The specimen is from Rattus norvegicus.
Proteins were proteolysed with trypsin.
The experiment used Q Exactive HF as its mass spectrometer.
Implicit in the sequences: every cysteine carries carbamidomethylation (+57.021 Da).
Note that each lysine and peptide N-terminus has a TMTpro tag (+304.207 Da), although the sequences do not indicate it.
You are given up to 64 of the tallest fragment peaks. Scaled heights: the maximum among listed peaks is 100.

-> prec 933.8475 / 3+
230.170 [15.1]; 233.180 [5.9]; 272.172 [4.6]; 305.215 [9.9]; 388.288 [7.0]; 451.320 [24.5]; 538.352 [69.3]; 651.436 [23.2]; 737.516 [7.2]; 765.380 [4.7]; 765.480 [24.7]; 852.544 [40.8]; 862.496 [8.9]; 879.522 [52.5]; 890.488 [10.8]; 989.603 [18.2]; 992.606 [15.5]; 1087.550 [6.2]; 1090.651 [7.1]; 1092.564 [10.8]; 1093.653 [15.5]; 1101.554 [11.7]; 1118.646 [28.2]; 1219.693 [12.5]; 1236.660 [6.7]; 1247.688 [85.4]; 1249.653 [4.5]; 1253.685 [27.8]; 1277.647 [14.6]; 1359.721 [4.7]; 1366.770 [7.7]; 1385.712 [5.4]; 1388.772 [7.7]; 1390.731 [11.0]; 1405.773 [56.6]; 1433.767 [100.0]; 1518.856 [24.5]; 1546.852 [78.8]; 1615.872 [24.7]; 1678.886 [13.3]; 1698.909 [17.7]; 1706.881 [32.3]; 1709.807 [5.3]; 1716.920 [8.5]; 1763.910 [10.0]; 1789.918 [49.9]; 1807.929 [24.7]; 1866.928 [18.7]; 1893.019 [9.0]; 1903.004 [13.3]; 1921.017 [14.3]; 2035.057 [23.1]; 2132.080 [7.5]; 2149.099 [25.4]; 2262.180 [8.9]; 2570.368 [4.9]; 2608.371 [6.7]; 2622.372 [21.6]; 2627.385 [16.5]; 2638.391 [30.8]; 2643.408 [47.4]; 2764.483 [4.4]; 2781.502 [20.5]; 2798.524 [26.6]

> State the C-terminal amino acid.
Lysine, i.e. K.

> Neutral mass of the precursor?
Computed: 2798.521 Da. Method: (m/z − 1.00728) × 3.

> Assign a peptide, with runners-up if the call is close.
KDHEEWICTINNISK
How sure: 0.99
Lower-ranked matches: nothing close

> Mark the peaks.
y1 = 451.320; y2 = 538.352; y3 = 651.436; y4 = 765.480; y5 = 879.522; y6 = 992.606; y7 = 1093.653; y8 = 1253.685; y9 = 1366.770; b1 = 737.516; b2 = 852.544; b3 = 989.603; b4 = 1118.646; b5 = 1247.688; b6 = 1433.767; b7 = 1546.852; b8 = 1706.881; b9 = 1807.929; b10 = 1921.017; b11 = 2035.057; b12 = 2149.099; b13 = 2262.180; y5-NH3 = 862.496; y8-NH3 = 1236.660; b9-H2O = 1789.918; b10-H2O = 1903.004; b12-NH3 = 2132.080; a4 = 1090.651; a5 = 1219.693; a6 = 1405.773; a7 = 1518.856; a8 = 1678.886; a10 = 1893.019; intact tag = 305.215

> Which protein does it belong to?
Adaptor protein, phosphotyrosine interacting with PH domain and leucine zipper 1 (Appl1, A0ABK0M7T7), residues 361 to 375.

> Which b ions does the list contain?
b1, b2, b3, b4, b5, b6, b7, b8, b9, b10, b11, b12 and b13.

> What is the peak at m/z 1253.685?
m/z 1253.685: y8, the last 8 residues (CTINNISK), charge 1+.